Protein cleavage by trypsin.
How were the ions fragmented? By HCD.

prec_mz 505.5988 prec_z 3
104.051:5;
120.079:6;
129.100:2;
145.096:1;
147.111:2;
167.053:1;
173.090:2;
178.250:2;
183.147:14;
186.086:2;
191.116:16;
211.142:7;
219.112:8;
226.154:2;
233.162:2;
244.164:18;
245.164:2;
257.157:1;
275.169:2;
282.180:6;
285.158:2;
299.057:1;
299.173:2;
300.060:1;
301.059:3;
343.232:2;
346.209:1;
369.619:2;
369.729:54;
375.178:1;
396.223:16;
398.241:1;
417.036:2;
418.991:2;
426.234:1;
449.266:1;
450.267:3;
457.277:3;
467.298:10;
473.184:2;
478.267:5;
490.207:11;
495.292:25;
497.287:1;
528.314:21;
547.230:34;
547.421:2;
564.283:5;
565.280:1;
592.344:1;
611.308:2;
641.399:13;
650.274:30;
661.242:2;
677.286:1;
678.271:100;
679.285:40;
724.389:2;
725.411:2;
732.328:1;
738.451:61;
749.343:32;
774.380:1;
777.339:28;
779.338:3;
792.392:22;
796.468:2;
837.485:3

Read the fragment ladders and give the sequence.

Precursor (3+) at m/z 505.5988: neutral mass 1513.775 Da.

y series from the C-terminal end, starting value H2O + H+ (19.018):
y1 147.111: +128.093 = K
y2 244.164: +97.053 = P
y3 343.232: +99.068 = V
y4 457.277: +114.045 = N
y5 528.314: +71.037 = A
y6 641.399: +113.085 = L/I
y7 738.451: +97.052 = P
From the final y ion to the whole peptide (MH+): 776.33 = residues not identified by this step

b ions read from the N-terminal end; the starting point is a proton (1.007):
b(n) 375.178: +374.171 = residues not identified by this step
b(n) 490.207: +115.029 = D
b(n) 547.230: +57.023 = G
b(n) 678.271: +131.041 = M
b(n) 777.339: +99.068 = V

So far the sequence reads <gap 374.171>DGMVPLANVPK, with masses in place of the unread parts. I and L are not distinguished.

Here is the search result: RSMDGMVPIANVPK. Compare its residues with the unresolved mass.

374.171 Da is RSM, whose residues add up to 374.174.
Its calculated mass is 1513.775 Da, and the precursor gives 1513.775.

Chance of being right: 99%
Matched peaks: 147.11 is y1, 244.16 is y2, 343.23 is y3, 457.28 is y4, 528.31 is y5, 641.40 is y6, 738.45 is y7, 369.73 is y7^2, 375.18 is b3, 490.21 is b4, 547.23 is b5, 678.27 is b6, 777.34 is b7, 226.15 is y2-18, 473.18 is b4-17, 661.24 is b6-17, 650.27 is a6, 749.34 is a7, 183.15 is internal-PI-28, 186.09 is internal-AN, 211.14 is internal-PI, 282.18 is internal-PIA, 285.16 is internal-ANV, 299.17 is internal-IAN, 396.22 is internal-PIAN, 398.24 is internal-IANV, 495.29 is internal-PIANV, 592.34 is internal-PIANVP, 104.05 is M immonium, 245.16 is y2+i